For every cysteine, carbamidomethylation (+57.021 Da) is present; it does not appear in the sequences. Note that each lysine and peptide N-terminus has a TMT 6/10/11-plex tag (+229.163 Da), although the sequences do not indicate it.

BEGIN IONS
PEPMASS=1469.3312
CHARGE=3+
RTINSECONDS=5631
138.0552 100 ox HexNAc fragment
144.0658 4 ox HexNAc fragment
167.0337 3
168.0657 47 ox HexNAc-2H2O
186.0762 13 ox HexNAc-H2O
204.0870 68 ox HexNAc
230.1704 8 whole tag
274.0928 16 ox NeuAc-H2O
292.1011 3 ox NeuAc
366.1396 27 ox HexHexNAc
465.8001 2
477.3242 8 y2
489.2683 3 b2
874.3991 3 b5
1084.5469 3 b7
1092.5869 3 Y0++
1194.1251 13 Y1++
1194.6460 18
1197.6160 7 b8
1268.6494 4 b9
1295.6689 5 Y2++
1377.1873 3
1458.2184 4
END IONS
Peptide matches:
- VCPQCPLLAPLNDTK with an N-glycan of about 2222 Da, composition not settled - high, 90%
Precursor neutral mass: 4404.972 Da

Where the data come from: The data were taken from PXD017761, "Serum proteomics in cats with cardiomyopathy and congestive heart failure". The sample was prepared from Felis catus. The study looks for serum protein biomarkers of feline primary cardiomyopathy with congestive heart failure. Serum from cats with cardiomyopathy and congestive heart failure, cats with asymptomatic cardiomyopathy and healthy cats was compared by TMT-based quantitative proteomics. Each run is a TMT sixplex pool of five samples plus a pooled internal standard. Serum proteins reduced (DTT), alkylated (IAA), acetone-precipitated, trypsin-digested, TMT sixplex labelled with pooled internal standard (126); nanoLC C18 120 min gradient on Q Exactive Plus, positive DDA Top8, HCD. Experimental condition: material: serum. Peptides were produced with trypsin as the protease.